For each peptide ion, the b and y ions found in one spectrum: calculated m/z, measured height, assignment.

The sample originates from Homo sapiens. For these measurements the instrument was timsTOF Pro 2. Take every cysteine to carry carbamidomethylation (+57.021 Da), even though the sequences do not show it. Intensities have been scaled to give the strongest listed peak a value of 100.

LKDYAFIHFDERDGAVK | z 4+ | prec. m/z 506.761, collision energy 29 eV
374.240 17 y4
426.237 92 b7(2+)
489.267 100 y5
518.757 21 y9(2+)
587.286 83 y10(2+)
591.314 38 b5
643.828 52 y11(2+)
738.382 73 b6
752.881 60 y13(2+)
774.410 41 y7
825.899 59 b13(2+)
889.437 92 y8
1036.506 65 y9
1173.565 52 y10

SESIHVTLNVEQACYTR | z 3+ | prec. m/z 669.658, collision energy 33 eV
439.230 42 y3
540.788 100 b10(2+)
599.261 34 y4
670.298 48 y5
754.373 69 b7
798.356 38 y6
867.457 31 b8
927.399 41 y7
981.500 33 b9
1080.568 12 b10

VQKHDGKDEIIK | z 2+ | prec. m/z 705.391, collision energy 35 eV
228.134 98 b2
373.281 60 y3
493.288 100 b4
502.324 19 y4
802.467 62 y7
908.458 92 b8
1037.501 19 b9
1054.553 46 y9
1182.648 60 y10
1263.669 52 b11

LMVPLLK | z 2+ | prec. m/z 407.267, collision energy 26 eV
245.132 44 b2
260.197 26 y2
373.281 14 y3
441.253 6 b4
470.334 100 y4
569.402 28 y5
700.443 24 y6

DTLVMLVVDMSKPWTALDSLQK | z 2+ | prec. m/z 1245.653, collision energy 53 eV
475.287 22 y4
560.275 100 b5
673.359 47 b6
772.427 18 b7
1158.615 87 y10
1204.595 18 b11
1504.783 38 y13
1619.810 22 y14

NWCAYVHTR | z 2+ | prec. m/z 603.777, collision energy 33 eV
276.167 41 y2
301.130 90 b2
413.226 100 y3
512.294 25 y4
532.197 76 b4
675.357 39 y5
746.394 82 y6
906.425 20 y7

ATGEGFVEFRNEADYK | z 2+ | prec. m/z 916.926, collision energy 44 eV
310.176 99 y2
359.156 60 b4
425.203 81 y3
496.240 73 y4
625.283 56 y5
662.314 31 b7
739.326 65 y6
895.427 100 y7
1042.495 84 y8
1171.538 66 y9
1270.606 14 y10
1408.649 13 b13
1417.675 35 y11
1474.696 14 y12
1523.676 16 b14